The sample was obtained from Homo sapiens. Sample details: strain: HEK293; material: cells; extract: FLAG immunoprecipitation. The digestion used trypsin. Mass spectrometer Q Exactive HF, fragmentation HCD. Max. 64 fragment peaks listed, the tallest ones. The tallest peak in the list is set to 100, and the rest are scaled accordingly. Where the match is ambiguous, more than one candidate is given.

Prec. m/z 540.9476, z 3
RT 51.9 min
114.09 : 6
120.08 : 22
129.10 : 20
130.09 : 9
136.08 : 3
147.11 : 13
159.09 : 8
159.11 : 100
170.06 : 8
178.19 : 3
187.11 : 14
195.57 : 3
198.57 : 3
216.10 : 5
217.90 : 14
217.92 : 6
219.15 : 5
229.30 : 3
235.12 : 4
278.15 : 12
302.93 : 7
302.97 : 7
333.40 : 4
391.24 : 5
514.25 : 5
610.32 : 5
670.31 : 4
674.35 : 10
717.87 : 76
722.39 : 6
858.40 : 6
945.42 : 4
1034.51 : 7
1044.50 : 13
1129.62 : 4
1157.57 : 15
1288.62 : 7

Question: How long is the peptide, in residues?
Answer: Residues: 14.

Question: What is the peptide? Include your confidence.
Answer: SVSQERLEDSVLMK
Probability: 99%

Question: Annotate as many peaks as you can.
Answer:
* 147.11 = y1
* 278.15 = y2
* 391.24 = y3
* 610.32 = y10^2+
* 674.35 = y11^2+
* 717.87 = y12^2+
* 187.11 = b2
* 1044.50 = b9
* 129.10 = y1-H2O
* 130.09 = y1-NH3
* 670.31 = b6-NH3
* 159.11 = a2
* 216.10 = int. SQ